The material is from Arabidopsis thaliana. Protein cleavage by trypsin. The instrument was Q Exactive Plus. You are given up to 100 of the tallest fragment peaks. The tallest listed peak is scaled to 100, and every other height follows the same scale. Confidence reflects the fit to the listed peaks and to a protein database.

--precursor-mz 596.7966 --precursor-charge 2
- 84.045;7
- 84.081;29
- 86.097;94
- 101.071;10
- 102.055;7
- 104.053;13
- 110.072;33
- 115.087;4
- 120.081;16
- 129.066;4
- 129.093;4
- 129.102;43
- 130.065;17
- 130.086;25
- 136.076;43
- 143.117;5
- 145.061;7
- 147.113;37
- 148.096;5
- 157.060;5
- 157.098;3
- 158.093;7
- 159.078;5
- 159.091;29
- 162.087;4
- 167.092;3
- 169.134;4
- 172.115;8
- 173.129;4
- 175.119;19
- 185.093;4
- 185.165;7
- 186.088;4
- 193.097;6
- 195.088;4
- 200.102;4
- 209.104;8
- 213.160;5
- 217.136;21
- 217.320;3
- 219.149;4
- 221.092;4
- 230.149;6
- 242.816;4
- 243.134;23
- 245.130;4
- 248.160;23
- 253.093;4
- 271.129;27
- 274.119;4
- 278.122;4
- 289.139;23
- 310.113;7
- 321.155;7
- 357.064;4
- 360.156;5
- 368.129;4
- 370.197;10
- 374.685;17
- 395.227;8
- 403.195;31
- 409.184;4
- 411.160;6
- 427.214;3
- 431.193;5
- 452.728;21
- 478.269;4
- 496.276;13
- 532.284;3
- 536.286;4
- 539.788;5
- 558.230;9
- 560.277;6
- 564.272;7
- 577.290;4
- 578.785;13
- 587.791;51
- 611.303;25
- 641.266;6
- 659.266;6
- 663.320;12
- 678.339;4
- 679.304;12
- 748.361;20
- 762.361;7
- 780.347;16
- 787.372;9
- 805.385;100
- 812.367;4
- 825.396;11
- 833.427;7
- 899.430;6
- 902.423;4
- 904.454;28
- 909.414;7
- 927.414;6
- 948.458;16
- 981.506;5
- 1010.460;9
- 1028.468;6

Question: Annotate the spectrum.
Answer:
  84.045 imm(Q-NH3)
  86.097 imm(L/I)
  101.071 imm(Q)
  104.053 imm(M)
  158.093 y1-NH3
  175.119 y1
  217.136 a2
  245.130 b2
  360.156 b3
  431.193 b4
  532.284 y5
  587.791 parent-H2O++
  663.320 y6
  833.427 y8
  948.458 y9

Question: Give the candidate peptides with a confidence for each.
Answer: {"MIDAVMQSAAR": 0.95}